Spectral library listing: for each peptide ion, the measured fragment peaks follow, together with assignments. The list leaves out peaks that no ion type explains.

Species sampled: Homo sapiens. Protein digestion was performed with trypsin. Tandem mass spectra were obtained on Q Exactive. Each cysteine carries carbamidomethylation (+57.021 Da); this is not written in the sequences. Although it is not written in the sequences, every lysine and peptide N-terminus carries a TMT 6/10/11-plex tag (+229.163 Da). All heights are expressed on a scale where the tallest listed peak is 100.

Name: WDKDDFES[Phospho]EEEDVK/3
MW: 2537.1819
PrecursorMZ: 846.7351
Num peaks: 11
230.169 100 whole tag
376.275 33 y1
416.248 7 b1
475.343 41 y2
502.283 15 b4(2+)
531.275 21 b2
559.796 35 b5(2+)
560.297 44 b5(2+) isotope
590.369 11 y3
719.413 6 y4
848.448 7 y5
Estimated probability: 99%

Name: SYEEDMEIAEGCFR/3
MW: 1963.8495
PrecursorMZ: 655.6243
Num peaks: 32
120.080 20 imm F
133.042 5 imm C(cam)
158.092 7 y1-NH3
175.118 13 y1
201.086 6 internal AE
218.059 6 internal GC
230.169 13 whole tag
305.159 11 y2-NH3
317.201 10 b1
322.186 5 y2
329.090 5 internal EGC-H2O
347.100 4 internal EGC
452.269 5 a2
465.190 4 y3-NH3
480.263 11 b2
522.211 4 y4-NH3
539.237 30 y4
581.311 6 a3
609.306 20 b3
650.269 4 y5-H2O
668.279 20 y5
710.351 4 a4
738.348 15 b4
739.315 37 y6
835.363 6 b5-H2O
852.399 15 y7
853.373 100 b5
956.419 4 a6
981.439 4 y8
984.413 17 b6
1085.460 8 a7
1113.455 17 b7
Estimated probability: 99%

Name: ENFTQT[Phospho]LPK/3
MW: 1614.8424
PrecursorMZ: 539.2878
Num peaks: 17
120.081 32 imm F
230.170 40 whole tag
237.168 13 y2(2+)
331.217 6 a1
359.212 14 b1
376.275 48 y1
445.260 6 a2
473.255 51 b2
473.328 100 y2
592.328 29 a3
620.323 37 b3
669.449 6 y4-H3PO4
693.376 8 a4
703.360 10 b4-H2O
721.371 20 b4
849.427 4 b5
932.466 20 b6-H3PO4
Estimated probability: 99%